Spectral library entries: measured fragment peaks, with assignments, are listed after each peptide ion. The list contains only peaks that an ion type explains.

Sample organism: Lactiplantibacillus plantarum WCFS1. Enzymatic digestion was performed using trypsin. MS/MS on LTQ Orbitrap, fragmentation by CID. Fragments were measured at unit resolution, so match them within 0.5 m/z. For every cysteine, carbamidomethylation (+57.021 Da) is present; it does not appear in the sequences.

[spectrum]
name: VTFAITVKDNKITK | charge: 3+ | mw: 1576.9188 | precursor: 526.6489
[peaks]
201.0 : 45 [b2];
459.9 : 103 [y12 3+];
603.4 : 24 [y5];
616.0 : 149 [y11 2+];
680.6 : 100 [y12-H2O 2+];
689.4 : 999 [y12 2+];
739.9 : 244 [y13 2+]
Chance of being right: 99%